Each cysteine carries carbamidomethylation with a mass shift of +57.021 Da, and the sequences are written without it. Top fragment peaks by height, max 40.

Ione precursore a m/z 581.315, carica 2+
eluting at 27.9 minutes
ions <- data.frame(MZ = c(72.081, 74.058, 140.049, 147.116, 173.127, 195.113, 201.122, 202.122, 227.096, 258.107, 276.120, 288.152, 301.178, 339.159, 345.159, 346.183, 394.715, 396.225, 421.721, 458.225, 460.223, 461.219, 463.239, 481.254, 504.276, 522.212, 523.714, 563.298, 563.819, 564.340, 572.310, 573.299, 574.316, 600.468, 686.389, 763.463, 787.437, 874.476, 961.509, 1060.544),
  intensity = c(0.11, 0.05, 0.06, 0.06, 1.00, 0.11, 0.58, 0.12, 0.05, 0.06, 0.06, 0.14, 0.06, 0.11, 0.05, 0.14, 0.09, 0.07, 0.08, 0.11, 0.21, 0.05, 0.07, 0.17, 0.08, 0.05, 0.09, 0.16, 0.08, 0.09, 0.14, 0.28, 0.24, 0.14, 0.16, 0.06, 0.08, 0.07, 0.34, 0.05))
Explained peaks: 346.183: y4+, 460.223: y5+, 573.299: y6+, 686.389: y7+, 787.437: y8+, 874.476: y9+, 961.509: y10+, 481.254: y10++, 201.122: b2+, 288.152: b3+, 458.225: b5-H2O+, 74.058: a1+, 173.127: a2+, 572.310: parent-H2O++, 258.107: SST-H2O internal, 276.120: SST internal, 72.081: imm V
Candidate: TVSSTIINGGGR
Assignment confidence: almost certain
Calculated monoisotopic mass: 1160.6149 Da
Share of listed intensity explained: 65%
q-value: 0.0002
Protein match: C2 domain-containing protein (L484_009515, W9RCA0)
Residues: 93-104
Neutral mass: 1160.615 Da
Order not fixed by the main ion series: T1-V2, G9-R12

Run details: Species: Morus alba. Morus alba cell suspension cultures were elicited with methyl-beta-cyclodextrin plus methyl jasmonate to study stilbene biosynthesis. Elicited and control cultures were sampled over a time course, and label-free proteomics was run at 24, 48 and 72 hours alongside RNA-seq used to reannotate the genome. Sample details: material: suspension culture cells; extract: total protein, phenol extraction, tryptic digest. The proteins had been digested by trypsin. Note that the data were acquired on 6550 iFunnel Q-TOF LC/MS with CID fragmentation.